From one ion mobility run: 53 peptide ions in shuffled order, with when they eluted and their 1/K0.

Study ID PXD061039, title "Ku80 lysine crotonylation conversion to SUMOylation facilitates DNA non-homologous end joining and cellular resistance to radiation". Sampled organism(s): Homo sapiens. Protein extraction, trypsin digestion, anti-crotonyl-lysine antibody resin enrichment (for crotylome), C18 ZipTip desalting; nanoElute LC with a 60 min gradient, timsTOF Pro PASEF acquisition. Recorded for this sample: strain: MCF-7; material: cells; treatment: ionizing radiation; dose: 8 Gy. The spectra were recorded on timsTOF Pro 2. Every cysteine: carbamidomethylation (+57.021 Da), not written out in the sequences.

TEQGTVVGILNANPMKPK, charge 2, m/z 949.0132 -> 1/K0 1.251, RT 42.6 min
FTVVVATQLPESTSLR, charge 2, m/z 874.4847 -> 1/K0 1.108, RT 55.7 min
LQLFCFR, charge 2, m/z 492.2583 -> 1/K0 0.840, RT 52.0 min
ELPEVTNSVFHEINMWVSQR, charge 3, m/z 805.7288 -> 1/K0 0.932, RT 80.0 min
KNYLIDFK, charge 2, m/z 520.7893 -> 1/K0 0.883, RT 25.3 min
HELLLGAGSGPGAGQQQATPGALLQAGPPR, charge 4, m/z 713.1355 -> 1/K0 1.061, RT 50.0 min
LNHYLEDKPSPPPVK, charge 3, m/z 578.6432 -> 1/K0 0.839, RT 14.6 min
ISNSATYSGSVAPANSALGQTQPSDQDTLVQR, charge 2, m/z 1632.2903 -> 1/K0 1.359, RT 39.1 min
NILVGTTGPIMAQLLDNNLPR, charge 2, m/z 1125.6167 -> 1/K0 1.274, RT 81.2 min
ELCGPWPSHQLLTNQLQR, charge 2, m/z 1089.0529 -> 1/K0 1.218, RT 47.0 min
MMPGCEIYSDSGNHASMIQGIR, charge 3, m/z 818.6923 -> 1/K0 0.938, RT 42.0 min
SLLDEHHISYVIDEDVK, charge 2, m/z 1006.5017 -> 1/K0 1.215, RT 45.8 min
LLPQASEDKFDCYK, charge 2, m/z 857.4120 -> 1/K0 1.123, RT 25.4 min
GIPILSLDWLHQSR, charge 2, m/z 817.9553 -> 1/K0 1.126, RT 74.7 min
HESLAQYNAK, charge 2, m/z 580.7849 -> 1/K0 0.907, RT 4.0 min
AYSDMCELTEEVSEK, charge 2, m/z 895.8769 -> 1/K0 1.120, RT 40.5 min
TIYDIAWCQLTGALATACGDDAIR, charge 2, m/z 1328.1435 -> 1/K0 1.335, RT 84.6 min
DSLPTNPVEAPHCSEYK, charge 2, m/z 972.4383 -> 1/K0 1.137, RT 23.4 min
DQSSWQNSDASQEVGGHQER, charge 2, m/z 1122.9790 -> 1/K0 1.164, RT 11.0 min
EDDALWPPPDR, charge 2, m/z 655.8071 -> 1/K0 0.916, RT 35.5 min
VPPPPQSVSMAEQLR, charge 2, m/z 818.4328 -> 1/K0 1.069, RT 34.5 min
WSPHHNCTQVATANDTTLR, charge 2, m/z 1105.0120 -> 1/K0 1.206, RT 10.0 min
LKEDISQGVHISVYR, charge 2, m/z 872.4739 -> 1/K0 1.150, RT 26.7 min
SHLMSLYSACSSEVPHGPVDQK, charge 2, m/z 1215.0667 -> 1/K0 1.348, RT 30.3 min
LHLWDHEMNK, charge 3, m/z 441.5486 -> 1/K0 0.774, RT 15.9 min
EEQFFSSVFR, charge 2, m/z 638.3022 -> 1/K0 0.938, RT 53.4 min
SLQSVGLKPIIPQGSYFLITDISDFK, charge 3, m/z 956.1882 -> 1/K0 1.050, RT 82.1 min
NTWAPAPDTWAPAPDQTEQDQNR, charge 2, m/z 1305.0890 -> 1/K0 1.295, RT 45.3 min
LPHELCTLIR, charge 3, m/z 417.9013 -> 1/K0 0.779, RT 32.9 min
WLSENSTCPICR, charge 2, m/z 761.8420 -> 1/K0 1.017, RT 26.6 min
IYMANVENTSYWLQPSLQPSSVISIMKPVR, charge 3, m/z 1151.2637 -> 1/K0 1.116, RT 80.1 min
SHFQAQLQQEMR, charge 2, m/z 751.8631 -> 1/K0 1.016, RT 15.1 min
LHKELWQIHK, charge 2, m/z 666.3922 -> 1/K0 1.007, RT 19.6 min
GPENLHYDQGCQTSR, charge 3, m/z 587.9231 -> 1/K0 0.805, RT 7.1 min
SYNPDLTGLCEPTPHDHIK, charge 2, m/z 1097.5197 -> 1/K0 1.214, RT 26.2 min
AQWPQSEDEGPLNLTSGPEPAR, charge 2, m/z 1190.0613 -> 1/K0 1.242, RT 48.5 min
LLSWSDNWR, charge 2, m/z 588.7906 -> 1/K0 0.917, RT 46.1 min
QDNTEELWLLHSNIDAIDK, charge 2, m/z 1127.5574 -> 1/K0 1.268, RT 61.5 min
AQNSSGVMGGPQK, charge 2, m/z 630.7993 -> 1/K0 0.920, RT 4.8 min
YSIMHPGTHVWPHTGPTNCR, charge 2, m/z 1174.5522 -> 1/K0 1.256, RT 20.0 min
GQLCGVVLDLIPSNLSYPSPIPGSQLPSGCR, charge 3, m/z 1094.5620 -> 1/K0 1.118, RT 83.3 min
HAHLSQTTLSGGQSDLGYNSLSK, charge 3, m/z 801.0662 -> 1/K0 0.963, RT 22.2 min
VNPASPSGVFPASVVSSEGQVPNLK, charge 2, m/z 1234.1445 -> 1/K0 1.305, RT 58.8 min
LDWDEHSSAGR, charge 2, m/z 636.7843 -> 1/K0 0.929, RT 9.5 min
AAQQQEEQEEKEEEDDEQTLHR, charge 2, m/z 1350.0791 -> 1/K0 1.241, RT 8.0 min
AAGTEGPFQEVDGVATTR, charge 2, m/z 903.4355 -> 1/K0 1.123, RT 37.1 min
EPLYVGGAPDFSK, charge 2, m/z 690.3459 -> 1/K0 1.004, RT 38.2 min
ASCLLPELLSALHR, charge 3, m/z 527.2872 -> 1/K0 0.844, RT 70.7 min
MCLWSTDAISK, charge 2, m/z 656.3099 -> 1/K0 0.972, RT 42.9 min
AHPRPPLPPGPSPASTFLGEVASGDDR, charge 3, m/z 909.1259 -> 1/K0 1.015, RT 51.5 min
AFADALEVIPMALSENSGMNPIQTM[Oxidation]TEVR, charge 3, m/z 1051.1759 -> 1/K0 1.111, RT 84.1 min
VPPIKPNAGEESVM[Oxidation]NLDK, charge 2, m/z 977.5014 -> 1/K0 1.170, RT 24.1 min
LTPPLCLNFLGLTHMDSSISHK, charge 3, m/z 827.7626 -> 1/K0 1.057, RT 73.7 min